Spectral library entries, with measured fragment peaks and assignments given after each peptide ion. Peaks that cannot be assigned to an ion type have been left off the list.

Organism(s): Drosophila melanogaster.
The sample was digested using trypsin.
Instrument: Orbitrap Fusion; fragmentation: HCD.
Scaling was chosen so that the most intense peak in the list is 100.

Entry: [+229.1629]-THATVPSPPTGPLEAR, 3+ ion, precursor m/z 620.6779
157.097   10 "internal PS-CO"
167.082   12 "internal PS-H2O"
171.113   5 "internal PT-CO"
175.119   16 "y1"
185.092   8 "internal PS"
199.108   4 "internal PT"
230.170   17 "whole tag"
234.642   21 "b2(2+)"
246.156   26 "y2"
270.161   18 "b3(2+)"
311.679   83 "b4-H2O(2+)"
320.685   40 "b4(2+)"
331.218   14 "b1"
361.214   12 "b5-H2O(2+)"
370.219   8 "b5(2+)"
420.733   30 "y8(2+)"
440.282   6 "a2"
460.254   6 "y9-H2O(2+)"
468.277   38 "b2"
469.259   88 "y9(2+)"
511.320   6 "a3"
539.315   36 "b3"
585.336   12 "y5"
612.367   9 "a4"
622.352   36 "b4-H2O"
640.362   71 "b4"
642.358   31 "y6"
711.436   19 "a5"
721.421   23 "b5-H2O"
739.431   44 "b5"
743.406   35 "y7"
822.449   6 "y8-H2O"
840.459   100 "y8"
895.524   4 "a7"
905.506   10 "b7-H2O"
920.485   7 "y9-NH3"
923.517   7 "b7"
937.512   45 "y9"
1024.544   20 "y10"
1103.586   4 "y11-H2O"
1121.596   42 "y11"
Certainty: 99%

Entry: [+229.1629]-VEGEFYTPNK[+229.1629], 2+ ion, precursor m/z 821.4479
230.170   100 "whole tag"
301.244   18 "a1"
329.239   18 "b1"
376.276   54 "y1"
430.286   5 "a2"
458.281   17 "b2"
490.319   4 "y2"
515.303   7 "b3"
587.372   64 "y3"
616.350   11 "a4"
644.346   28 "b4"
688.419   16 "y4"
763.419   8 "a5"
791.414   25 "b5"
812.941   4 "precursor-NH3(2+)"
851.483   8 "y5"
926.483   9 "a6"
954.477   22 "b6"
998.552   7 "y6"
1027.531   5 "a7"
1037.514   6 "b7-H2O"
1055.525   17 "b7"
1184.617   5 "y8"
1313.658   5 "y9"
Certainty: 99%